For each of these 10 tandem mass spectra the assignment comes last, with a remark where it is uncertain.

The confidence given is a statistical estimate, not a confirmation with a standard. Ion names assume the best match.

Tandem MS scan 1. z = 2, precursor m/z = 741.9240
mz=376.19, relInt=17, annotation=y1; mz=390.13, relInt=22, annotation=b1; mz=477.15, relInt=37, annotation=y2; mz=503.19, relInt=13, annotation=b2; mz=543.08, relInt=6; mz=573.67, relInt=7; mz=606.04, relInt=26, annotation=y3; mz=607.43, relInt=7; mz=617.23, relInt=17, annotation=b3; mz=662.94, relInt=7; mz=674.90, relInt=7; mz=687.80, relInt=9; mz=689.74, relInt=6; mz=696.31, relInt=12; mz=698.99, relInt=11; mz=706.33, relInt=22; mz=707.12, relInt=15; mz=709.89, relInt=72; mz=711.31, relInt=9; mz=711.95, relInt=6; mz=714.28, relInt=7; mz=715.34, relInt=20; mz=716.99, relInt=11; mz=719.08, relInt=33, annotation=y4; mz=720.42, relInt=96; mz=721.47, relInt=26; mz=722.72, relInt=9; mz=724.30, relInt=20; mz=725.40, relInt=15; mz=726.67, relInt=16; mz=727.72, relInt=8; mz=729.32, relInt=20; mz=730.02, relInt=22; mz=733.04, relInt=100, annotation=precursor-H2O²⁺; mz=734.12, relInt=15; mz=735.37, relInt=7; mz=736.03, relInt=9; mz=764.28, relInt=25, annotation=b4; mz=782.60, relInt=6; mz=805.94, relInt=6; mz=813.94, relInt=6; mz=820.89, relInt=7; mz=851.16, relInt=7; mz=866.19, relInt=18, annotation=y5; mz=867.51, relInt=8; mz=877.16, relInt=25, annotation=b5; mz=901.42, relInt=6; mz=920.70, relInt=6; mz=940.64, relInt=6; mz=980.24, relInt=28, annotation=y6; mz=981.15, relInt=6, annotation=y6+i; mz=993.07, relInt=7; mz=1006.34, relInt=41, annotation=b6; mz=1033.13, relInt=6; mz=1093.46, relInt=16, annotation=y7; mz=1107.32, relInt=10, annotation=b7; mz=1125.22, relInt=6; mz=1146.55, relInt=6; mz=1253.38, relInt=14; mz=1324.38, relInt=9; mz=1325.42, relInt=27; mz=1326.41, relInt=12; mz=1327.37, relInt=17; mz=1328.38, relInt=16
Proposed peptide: (+229.16)-C(+57.02)INFIETK(+229.16)
Confidence: confident
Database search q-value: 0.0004
Protein match: Oligophrenin-1 (Ophn1, Q99J31)
Protein positions: 393-400
Organism: Mus musculus
Residues the ladder does not order: none

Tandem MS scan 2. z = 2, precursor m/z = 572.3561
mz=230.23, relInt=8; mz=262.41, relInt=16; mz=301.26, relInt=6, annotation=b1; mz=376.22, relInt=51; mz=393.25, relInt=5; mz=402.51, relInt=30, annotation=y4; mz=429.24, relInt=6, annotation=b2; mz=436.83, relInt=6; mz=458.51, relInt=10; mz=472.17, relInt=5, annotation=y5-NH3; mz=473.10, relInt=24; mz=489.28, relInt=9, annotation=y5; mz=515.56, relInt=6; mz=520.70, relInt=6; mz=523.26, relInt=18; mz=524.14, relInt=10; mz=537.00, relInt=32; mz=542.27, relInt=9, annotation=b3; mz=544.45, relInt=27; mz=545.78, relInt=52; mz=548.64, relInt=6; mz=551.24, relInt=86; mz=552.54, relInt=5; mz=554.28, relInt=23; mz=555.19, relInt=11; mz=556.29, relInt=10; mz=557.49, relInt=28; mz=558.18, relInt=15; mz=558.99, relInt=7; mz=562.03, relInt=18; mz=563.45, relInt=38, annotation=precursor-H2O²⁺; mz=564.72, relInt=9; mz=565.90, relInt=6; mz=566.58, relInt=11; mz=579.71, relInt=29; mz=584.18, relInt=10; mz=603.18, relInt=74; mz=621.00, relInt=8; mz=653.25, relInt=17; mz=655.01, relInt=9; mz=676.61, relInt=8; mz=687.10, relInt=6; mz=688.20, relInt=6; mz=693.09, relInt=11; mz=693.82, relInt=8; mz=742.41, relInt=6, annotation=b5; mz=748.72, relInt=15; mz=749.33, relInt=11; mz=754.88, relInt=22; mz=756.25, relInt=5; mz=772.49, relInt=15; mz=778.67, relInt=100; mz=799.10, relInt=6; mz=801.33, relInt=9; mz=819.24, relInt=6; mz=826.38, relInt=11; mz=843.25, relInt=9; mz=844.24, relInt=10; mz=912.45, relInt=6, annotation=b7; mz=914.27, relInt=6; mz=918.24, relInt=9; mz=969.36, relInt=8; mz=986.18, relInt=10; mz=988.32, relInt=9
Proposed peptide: (+229.16)-AQILSGLGR
Confidence: probable
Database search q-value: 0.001
Protein match: LON peptidase N-terminal domain and ring finger 2 (Lonrf2, F6ZE64)
Protein positions: 265-273
Organism: Mus musculus
Residues the ladder does not order: G6-L7, G8-R9

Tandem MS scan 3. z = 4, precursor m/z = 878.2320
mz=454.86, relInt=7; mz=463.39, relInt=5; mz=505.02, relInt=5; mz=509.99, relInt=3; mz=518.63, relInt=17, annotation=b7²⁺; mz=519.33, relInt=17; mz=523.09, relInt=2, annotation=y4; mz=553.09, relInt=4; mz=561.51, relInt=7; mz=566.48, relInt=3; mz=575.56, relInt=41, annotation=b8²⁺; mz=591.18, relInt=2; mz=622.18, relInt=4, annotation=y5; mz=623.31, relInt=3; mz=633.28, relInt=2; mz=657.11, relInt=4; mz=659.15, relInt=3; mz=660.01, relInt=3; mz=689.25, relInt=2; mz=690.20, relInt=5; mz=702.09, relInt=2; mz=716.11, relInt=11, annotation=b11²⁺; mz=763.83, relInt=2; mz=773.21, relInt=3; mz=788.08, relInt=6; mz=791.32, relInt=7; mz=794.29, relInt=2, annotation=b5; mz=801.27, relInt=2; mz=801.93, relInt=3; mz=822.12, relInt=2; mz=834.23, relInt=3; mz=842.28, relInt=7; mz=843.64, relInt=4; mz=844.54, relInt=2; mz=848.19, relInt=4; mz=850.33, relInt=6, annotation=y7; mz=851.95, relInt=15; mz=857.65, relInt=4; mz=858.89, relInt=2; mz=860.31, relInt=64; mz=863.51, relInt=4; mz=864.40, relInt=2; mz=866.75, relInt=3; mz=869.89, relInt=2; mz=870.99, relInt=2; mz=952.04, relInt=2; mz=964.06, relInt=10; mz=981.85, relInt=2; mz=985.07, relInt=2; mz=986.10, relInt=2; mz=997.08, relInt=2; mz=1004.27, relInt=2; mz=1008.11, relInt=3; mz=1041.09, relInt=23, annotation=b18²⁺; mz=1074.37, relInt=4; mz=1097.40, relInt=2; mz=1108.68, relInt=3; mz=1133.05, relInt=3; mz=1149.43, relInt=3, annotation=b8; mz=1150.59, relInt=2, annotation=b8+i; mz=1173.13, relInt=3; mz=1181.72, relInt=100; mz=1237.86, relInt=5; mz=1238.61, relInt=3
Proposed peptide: (+229.16)-LNLSHNQLPALPAQLGALAHLEELDVSFNR
Confidence: confident
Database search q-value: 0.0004
Protein match: Malignant fibrous histiocytoma-amplified sequence 1 homolog (Mfhas1, Q3V1N1)
Protein positions: 136-165
Organism: Mus musculus
Residues the ladder does not order: L1-H5, N6-Q7, P9-L11, P12-L18, A19-E23, L24-D25, S27-R30

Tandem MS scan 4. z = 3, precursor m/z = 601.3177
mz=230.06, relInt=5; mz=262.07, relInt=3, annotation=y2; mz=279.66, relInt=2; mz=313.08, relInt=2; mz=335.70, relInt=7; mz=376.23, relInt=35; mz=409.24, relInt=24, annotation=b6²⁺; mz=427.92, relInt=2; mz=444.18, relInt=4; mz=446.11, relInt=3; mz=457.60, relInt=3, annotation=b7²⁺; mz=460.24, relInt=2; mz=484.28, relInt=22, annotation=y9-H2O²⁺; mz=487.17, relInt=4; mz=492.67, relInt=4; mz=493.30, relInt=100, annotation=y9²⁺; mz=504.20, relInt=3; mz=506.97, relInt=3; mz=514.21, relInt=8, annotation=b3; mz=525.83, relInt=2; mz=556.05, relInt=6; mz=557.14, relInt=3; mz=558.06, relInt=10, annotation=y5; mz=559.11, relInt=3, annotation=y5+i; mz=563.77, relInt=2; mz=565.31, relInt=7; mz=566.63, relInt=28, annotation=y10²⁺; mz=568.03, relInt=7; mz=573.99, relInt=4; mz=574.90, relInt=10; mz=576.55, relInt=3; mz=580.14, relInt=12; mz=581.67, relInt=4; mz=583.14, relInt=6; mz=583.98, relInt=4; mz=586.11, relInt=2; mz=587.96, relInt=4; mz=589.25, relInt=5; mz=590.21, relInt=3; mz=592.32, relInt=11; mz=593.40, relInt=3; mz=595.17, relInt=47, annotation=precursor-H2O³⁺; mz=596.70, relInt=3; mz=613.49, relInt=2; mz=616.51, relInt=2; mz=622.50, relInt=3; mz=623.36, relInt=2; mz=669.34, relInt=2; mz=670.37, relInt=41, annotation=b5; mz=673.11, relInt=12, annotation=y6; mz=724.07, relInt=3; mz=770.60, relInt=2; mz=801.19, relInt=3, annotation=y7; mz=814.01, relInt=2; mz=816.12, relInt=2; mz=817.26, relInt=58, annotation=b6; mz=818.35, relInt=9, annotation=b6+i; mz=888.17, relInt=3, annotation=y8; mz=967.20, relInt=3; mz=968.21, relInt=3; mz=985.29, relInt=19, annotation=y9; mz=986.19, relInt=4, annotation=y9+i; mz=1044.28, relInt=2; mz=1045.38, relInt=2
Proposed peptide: (+229.16)-QGVGVFPSQDPAQSR
Confidence: confident
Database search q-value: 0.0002
Protein match: Isoform 2 of Synergin gamma (Synrg, Q5SV85-2)
Protein positions: 193-207
Organism: Mus musculus
Residues the ladder does not order: Q1-V3, G4-V5, P11-Q13, S14-R15

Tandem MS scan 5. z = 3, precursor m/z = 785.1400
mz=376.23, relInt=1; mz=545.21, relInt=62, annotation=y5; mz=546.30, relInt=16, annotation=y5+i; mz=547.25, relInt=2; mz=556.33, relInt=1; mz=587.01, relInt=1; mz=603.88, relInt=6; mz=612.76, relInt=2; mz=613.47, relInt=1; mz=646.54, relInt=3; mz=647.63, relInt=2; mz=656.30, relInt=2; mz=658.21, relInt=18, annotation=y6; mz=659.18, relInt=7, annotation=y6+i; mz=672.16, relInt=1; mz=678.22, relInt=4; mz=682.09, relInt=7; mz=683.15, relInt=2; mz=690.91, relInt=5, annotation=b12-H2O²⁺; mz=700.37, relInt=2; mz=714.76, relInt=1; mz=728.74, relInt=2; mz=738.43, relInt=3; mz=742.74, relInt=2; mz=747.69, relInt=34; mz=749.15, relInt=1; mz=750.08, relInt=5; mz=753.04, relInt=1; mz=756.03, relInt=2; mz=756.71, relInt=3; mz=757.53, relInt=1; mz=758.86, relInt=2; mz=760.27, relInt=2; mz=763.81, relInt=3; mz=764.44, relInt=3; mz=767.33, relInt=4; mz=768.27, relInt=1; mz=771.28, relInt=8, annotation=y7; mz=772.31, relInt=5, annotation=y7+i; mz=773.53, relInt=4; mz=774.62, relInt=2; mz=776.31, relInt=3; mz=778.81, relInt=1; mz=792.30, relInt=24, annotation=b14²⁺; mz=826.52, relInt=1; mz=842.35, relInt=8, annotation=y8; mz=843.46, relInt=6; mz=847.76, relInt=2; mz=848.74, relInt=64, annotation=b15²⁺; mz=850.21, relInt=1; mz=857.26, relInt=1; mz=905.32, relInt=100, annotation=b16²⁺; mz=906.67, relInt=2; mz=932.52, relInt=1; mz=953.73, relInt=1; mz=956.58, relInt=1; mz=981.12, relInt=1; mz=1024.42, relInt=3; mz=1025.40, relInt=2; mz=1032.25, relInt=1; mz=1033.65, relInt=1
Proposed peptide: (+229.16)-IGVFPPAISISSIALLPSSVR
Confidence: probable
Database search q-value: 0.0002
Protein match: Cytoplasmic phosphatidylinositol transfer protein 1 (Pitpnc1, Q8K4R4)
Protein positions: 249-269
Organism: Mus musculus
Residues the ladder does not order: I1-I13, P17-R21

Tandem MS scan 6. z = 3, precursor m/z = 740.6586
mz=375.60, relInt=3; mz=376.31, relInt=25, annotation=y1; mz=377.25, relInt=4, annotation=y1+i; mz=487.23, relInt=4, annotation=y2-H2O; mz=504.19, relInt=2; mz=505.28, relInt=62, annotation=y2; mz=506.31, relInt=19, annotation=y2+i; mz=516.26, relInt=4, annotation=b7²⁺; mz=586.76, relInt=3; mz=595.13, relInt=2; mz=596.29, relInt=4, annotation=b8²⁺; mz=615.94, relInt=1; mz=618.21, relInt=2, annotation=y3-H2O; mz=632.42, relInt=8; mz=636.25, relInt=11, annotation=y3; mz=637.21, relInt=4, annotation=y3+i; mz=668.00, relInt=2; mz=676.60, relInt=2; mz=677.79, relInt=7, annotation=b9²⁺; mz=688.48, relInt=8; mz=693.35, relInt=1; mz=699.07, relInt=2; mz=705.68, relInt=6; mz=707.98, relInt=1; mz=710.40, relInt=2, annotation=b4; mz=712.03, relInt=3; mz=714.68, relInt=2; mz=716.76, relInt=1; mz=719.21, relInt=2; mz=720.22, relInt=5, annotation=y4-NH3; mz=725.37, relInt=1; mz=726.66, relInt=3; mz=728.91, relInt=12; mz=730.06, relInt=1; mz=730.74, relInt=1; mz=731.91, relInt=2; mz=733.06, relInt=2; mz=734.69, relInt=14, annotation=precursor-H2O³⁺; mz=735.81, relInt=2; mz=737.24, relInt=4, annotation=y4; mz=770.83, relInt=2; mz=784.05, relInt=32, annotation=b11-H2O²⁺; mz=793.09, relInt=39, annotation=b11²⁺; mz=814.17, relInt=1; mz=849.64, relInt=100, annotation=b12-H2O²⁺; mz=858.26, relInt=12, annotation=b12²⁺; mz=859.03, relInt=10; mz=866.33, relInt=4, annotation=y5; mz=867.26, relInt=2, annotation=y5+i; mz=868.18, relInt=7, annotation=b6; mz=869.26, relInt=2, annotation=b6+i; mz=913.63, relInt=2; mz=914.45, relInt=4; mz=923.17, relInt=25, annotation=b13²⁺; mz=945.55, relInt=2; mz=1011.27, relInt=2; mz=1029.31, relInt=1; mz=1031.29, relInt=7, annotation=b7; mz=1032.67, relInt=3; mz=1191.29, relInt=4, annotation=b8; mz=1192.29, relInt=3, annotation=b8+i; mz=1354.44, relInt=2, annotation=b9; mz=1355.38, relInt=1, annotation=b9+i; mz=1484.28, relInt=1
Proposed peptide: (+229.16)-S(+79.97)PDTSAYC(+57.02)YETMEK(+229.16)
Confidence: likely
Other contenders: (+229.16)-SPDT(+79.97)SAYC(+57.02)YETMEK(+229.16) (unlikely); (+229.16)-SPDTS(+79.97)AYC(+57.02)YETMEK(+229.16) (unlikely)
Too few site-determining ions to place the modification firmly.
Protein match: Microtubule-associated protein 1B (Map1b, P14873)
Protein positions: 2030-2043
Organism: Mus musculus

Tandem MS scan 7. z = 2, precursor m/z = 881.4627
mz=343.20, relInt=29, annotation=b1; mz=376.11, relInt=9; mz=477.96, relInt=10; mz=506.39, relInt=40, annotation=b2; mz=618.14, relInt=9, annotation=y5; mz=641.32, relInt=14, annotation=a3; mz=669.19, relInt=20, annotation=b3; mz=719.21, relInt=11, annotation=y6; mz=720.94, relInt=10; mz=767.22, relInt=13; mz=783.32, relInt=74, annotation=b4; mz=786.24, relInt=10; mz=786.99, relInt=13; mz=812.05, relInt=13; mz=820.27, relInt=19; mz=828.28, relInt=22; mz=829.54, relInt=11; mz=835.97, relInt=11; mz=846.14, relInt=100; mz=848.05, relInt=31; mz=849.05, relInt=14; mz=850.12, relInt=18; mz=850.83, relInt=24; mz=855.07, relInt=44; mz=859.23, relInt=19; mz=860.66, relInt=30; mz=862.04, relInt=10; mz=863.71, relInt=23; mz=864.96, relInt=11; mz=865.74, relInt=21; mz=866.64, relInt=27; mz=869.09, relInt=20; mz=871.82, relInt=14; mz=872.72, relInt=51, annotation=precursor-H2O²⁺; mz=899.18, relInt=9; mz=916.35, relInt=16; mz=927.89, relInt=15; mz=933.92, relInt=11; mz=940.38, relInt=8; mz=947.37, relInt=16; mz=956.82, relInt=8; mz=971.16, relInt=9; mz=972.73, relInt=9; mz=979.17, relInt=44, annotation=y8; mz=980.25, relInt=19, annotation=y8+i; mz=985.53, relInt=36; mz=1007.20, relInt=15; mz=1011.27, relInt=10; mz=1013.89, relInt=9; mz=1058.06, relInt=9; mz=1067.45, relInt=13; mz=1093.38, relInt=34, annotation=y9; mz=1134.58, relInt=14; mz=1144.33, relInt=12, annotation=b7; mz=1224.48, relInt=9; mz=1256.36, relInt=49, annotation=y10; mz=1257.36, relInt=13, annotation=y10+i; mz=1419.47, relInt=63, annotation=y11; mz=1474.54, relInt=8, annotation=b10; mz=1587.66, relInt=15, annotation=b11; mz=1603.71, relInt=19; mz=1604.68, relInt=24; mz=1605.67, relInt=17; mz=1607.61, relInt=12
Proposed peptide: (+229.16)-LYYNPYTGC(+57.02)IIR
Confidence: confident
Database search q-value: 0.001
Protein match: E3 ubiquitin-protein ligase SHPRH (Shprh, Q7TPQ3)
Protein positions: 341-352
Organism: Mus musculus
Residues the ladder does not order: P5-Y6, G8-I10

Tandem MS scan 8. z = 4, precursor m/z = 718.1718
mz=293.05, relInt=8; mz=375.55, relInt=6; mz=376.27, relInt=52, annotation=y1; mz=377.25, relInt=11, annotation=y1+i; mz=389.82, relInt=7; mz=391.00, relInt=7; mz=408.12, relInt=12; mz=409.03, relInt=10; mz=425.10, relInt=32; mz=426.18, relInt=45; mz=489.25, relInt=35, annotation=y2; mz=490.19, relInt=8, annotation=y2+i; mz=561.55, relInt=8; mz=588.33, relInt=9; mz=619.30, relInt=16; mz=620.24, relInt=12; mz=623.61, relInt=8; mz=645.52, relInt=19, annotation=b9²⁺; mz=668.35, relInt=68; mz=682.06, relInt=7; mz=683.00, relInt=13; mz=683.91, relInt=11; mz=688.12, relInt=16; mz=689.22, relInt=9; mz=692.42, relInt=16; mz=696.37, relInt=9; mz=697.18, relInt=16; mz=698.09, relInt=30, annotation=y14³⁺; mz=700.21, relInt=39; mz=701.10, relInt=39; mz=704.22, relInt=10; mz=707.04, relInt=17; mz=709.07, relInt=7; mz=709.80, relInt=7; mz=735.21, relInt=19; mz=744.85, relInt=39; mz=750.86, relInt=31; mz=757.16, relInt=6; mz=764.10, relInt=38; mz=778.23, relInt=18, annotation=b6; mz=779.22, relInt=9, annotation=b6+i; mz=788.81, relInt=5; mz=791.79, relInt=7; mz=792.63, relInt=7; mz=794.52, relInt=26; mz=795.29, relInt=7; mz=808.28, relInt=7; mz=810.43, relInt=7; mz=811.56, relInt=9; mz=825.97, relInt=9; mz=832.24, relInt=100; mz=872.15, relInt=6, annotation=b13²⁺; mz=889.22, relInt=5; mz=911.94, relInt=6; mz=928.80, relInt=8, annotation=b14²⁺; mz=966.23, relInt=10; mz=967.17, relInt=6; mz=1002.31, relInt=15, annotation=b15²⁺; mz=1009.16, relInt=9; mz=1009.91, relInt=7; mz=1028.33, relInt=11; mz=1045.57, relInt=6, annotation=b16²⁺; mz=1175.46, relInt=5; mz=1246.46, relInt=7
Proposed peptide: (+229.16)-LAPPVAPGK(+229.16)PQLDLFSC(+57.02)MLK(+229.16)
Confidence: confident
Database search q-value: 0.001
Protein match: BMP/retinoic acid-inducible neural-specific protein 1 (Brinp1, Q920P3)
Protein positions: 705-724
Organism: Mus musculus
Residues the ladder does not order: L1-A6, P7-K9, P10-D13, C17-M18

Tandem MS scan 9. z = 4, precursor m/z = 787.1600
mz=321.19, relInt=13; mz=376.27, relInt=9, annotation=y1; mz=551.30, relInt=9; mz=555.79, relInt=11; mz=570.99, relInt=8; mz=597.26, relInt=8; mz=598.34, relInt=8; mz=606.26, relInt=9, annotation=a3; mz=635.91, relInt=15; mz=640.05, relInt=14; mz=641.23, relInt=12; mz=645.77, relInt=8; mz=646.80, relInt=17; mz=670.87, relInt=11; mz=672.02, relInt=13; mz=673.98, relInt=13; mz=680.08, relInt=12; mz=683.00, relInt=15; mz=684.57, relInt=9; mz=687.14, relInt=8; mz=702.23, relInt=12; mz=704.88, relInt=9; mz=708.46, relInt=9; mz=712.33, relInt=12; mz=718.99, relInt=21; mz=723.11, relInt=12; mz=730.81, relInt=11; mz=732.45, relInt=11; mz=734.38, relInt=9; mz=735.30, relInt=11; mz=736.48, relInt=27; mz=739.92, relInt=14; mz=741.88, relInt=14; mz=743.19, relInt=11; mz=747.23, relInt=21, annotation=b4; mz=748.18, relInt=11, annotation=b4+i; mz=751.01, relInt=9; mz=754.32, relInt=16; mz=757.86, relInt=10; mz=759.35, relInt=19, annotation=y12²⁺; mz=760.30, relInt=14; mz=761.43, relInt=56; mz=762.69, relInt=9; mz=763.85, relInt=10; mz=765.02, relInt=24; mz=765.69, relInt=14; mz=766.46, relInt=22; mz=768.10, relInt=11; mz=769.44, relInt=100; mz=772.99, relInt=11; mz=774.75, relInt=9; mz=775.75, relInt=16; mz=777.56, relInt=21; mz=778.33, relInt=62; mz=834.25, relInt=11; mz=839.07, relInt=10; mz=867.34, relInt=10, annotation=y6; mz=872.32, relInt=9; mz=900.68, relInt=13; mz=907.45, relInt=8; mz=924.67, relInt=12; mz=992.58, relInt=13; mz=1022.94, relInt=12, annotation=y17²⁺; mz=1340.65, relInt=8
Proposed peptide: (+229.16)-C(+57.02)MLLPWAPADMLDLSFSTPEPPAK(+229.16)
Confidence: probable
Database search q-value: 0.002
Protein match: Tubulin--tyrosine ligase-like protein 12 (Ttll12, Q3UDE2)
Protein positions: 249-272
Organism: Mus musculus
Residues the ladder does not order: C1-L4, P5-A7, P8-L12, D13-T18, P19-A23

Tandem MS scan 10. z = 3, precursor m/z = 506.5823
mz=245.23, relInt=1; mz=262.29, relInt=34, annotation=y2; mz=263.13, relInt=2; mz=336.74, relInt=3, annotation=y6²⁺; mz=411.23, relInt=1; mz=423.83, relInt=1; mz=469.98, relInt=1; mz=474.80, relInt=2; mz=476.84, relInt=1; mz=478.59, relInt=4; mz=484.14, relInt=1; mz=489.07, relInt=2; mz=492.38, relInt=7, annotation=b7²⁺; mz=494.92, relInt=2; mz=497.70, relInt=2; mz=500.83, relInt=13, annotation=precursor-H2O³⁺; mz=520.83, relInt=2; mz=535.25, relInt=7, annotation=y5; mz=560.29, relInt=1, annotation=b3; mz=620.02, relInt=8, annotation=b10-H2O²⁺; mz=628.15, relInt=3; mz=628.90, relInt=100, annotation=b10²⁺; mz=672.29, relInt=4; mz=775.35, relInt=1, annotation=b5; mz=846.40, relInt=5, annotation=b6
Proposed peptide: (+229.16)-C(+57.02)VATNAHGTDSR
Confidence: confident
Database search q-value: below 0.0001
Protein match: Intercellular adhesion molecule 5 (Icam5, Q60625)
Protein positions: 724-735
Organism: Mus musculus
Residues the ladder does not order: C1-A3, T4-N5, G8-D10, S11-R12

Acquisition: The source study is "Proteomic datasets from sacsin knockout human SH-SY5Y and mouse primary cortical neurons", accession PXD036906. Origin (species): Mus musculus. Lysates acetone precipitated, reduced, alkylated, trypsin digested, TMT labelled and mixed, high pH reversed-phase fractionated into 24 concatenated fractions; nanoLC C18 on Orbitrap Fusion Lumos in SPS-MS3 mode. The protein sample was treated with trypsin for digestion. Peptide fragmentation: CID. Expect fragment mass errors of up to 0.5 m/z.